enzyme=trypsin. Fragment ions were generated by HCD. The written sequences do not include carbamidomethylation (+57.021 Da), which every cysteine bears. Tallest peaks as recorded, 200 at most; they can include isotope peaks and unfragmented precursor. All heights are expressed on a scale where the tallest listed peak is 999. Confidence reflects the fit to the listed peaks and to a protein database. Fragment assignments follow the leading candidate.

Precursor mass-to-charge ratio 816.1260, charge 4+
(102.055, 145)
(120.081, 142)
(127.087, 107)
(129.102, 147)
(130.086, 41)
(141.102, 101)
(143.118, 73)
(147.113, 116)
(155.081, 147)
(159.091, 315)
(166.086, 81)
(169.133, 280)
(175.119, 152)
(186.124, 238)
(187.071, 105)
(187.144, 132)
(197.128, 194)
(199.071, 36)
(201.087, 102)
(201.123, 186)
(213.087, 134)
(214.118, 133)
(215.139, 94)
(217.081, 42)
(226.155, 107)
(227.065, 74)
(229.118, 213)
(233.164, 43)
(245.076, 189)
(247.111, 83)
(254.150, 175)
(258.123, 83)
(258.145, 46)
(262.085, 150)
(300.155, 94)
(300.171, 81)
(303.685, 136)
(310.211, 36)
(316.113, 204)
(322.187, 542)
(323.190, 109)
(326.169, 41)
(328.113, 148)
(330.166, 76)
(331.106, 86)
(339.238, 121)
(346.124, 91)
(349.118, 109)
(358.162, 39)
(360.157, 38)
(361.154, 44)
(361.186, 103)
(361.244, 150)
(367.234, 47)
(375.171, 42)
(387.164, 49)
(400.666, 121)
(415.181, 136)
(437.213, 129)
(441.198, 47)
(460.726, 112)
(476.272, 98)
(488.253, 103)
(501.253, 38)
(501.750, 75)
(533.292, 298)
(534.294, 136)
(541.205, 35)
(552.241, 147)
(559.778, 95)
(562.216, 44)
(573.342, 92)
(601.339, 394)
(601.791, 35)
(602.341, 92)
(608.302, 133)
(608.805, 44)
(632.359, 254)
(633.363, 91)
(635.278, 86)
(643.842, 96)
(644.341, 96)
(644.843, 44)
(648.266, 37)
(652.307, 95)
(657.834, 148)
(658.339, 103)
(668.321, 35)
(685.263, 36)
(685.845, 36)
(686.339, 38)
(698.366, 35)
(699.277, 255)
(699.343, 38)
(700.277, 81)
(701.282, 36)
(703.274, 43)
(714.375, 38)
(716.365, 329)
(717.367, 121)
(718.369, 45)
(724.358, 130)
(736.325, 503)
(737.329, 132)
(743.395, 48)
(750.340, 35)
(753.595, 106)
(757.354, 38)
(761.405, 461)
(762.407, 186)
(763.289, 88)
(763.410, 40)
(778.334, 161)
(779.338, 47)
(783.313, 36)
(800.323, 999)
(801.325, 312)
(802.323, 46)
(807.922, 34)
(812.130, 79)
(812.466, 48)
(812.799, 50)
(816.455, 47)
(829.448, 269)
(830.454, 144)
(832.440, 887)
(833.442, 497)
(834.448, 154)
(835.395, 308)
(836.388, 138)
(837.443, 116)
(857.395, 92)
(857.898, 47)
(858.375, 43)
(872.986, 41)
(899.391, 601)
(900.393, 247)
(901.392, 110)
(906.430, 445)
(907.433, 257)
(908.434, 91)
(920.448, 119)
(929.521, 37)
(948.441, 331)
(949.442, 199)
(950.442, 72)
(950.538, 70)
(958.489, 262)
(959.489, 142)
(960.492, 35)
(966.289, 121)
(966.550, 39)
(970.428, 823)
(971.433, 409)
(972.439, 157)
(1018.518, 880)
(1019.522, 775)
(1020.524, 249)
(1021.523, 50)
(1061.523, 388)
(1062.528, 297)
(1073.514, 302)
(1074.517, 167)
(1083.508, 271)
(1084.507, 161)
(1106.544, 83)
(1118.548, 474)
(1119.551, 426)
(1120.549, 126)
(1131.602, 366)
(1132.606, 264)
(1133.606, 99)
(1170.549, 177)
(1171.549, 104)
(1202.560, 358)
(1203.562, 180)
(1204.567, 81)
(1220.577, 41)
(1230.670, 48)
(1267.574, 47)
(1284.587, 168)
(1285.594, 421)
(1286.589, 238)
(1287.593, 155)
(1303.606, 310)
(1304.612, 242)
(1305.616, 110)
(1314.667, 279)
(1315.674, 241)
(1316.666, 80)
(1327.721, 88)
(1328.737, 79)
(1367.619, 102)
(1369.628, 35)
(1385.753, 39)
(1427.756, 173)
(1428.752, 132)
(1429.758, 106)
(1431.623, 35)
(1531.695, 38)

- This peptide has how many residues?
  Number of residues: 28.

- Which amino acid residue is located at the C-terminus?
  Arginine (R).

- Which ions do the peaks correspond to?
  102.06: immonium E
120.08: immonium F
175.12: y1
300.16: int. IDA
316.11: int. DAE
322.19: y2
323.19: y2 M+1
328.11: int. DET-H2O
330.17: int. TID
331.11: int. M(ox)NS-H2O
346.12: int. DET
349.12: int. M(ox)NS
358.16: int. DLE
360.16: int. MDL
361.15: int. VM(ox)N
375.17: b3
400.67: y6^2
415.18: int. DAEV
437.21: y3
441.20: y7-H2O^2
488.25: b4
552.24: y4
573.34: a5
601.34: b5
602.34: b5 M+1
635.28: y5-CH4SO
652.31: b11^2
699.28: y5
699.34: b6-NH3
700.28: y5 M+1
701.28: y5 M+2
716.37: b6
717.37: b6 M+1
718.37: b6 M+2
736.33: y6-CH4SO
737.33: y6-CH4SO M+1
757.35: b13-H2O^2
800.32: y6
801.33: y6 M+1
802.32: y6 M+2
829.45: b7
830.45: b7 M+1
835.40: y7-CH4SO
857.40: b15-H2O^2
857.90: b15-H2O^2 M+1
899.39: y7
900.39: y7 M+1
901.39: y7 M+2
906.43: y8-CH4SO
907.43: y8-CH4SO M+1
908.43: y8-CH4SO M+2
958.49: b8
959.49: b8 M+1
960.49: b8 M+2
970.43: y8
971.43: y8 M+1
972.44: y8 M+2
1073.51: b9
1074.52: b9 M+1
1083.51: y9
1084.51: y9 M+1
1106.54: y10-CH4SO
1170.55: y10
1171.55: y10 M+1
1202.56: b10
1203.56: b10 M+1
1204.57: b10 M+2
1284.59: y11
1285.59: b11-H2O
1286.59: b11-H2O M+1
1287.59: b11-H2O M+2
1303.61: b11
1304.61: b11 M+1
1305.62: b11 M+2
1367.62: y12-CH4SO
1431.62: y12

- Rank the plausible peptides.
  KMDLIDLEDETIDAEVM(ox)NSLAVTM(ox)DDFR
Match confidence: 99%

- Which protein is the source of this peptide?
  Transitional endoplasmic reticulum ATPase (vcp, Q7ZU99, Danio rerio), residues 426 to 453; it is shared, with other genes numbering 1.

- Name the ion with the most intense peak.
  That peak, m/z 800.323, is y6: the last 6 residues (TMDDFR), charge 1+.

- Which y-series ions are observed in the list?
  y1, y2, y3, y4, y5, y6, y7, y8, y9, y10, y11 and y12.

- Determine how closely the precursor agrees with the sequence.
  m/z (calc) = 816.1266; error = -0.8 ppm.